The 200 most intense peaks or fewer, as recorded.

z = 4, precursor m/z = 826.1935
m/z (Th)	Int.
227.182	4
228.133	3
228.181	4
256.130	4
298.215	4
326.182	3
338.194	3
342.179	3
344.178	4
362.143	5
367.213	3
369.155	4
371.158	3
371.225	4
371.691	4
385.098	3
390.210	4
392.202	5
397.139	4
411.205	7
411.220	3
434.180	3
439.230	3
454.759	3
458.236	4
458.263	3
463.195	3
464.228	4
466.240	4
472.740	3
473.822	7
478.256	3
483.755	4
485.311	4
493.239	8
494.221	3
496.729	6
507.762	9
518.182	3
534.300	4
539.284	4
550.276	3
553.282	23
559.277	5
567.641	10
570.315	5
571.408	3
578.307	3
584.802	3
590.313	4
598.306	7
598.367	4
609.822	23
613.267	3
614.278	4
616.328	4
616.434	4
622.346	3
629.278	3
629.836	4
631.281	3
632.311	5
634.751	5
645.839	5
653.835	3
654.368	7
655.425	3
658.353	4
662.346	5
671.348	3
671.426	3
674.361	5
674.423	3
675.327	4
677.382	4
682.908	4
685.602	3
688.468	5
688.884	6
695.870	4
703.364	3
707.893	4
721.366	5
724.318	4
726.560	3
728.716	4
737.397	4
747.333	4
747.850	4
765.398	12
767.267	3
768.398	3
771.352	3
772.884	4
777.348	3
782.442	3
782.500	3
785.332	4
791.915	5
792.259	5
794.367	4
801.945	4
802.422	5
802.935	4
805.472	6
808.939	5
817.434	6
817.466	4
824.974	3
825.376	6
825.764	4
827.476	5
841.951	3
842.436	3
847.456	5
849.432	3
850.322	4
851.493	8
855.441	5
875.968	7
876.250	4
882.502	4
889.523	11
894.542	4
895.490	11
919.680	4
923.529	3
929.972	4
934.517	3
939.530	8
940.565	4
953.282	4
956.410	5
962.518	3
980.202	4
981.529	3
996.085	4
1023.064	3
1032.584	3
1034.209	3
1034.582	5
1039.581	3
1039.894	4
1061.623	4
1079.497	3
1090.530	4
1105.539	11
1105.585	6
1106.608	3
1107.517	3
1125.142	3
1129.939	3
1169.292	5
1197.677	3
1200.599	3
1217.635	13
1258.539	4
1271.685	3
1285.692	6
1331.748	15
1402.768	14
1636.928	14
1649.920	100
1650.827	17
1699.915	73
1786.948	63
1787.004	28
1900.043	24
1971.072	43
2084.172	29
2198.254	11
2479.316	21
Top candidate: SYIEKPNC(cam)IILAISPANQDLATSDAIKISR
Conf.: strong, 90%
Modifications: carbamidomethylation on C8; Calculated monoisotopic mass: 3300.7388 Da; Precursor mass error: +1.9 ppm; Matched intensity: 33%; Cleavages seen: 13 of 29; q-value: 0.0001; Order not shown by the fragments: S1-I3, K5-C8, A16-L20, A21-T22, S23-A25, I26-R30
Peak labels:
b15: 1699.915
y17: 1786.948
y19: 1971.072
y20: 2084.172
y18: 1900.043
b9(2+): 553.282
b10(2+): 609.822
b11: 1331.748
b12: 1402.768
b9: 1105.539
y8: 889.523
b4: 493.239
internal-PANQ: 411.205
internal-PNC(cam)II: 598.306
b8(2+): 496.729
y5: 616.434
internal-YIEK: 534.300
b14(2+): 801.945
internal-ILA: 298.215
y10: 1061.623
y27(3+): 980.202
b15-NH3(2+): 841.951

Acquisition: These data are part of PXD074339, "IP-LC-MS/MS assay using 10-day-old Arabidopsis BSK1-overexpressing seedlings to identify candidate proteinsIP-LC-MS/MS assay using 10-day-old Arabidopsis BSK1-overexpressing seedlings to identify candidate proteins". Organism of origin: Arabidopsis thaliana. Experimental condition: material: seedlings; time: 10 days; extract: anti-GFP immunoprecipitation. Proteolytic enzyme: trypsin. Mass spectrometer timsTOF Pro, fragmentation CID.